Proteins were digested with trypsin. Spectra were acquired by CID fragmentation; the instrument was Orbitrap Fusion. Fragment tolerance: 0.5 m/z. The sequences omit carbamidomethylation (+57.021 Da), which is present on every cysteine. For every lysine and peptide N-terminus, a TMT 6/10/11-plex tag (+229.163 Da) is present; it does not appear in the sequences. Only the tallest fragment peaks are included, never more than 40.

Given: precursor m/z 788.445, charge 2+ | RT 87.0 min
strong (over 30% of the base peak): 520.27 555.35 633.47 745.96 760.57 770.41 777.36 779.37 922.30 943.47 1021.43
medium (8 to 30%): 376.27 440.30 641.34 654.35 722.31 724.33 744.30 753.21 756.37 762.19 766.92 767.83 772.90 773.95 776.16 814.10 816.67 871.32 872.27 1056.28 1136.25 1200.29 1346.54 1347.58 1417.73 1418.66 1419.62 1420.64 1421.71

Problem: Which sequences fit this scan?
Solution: PIDVCEIGSK - 99%

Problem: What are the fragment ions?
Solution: 376.27 y_1+, 520.27 y_3+, 633.47 y_4+, 762.19 y_5+, 922.30 y_6+, 1021.43 y_7+, 1136.25 y_8+, 440.30 b_2+, 555.35 b_3+, 654.35 b_4+, 814.10 b_5+, 943.47 b_6+, 1056.28 b_7+, 1200.29 b_9+, 744.30 y_5-H2O+, 779.37 prec-H2O++

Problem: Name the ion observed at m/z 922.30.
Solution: m/z 922.30 is y_6+: the last 6 residues (CEIGSK), charge 1+.

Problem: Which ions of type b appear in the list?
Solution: b2, b3, b4, b5, b6, b7 and b9.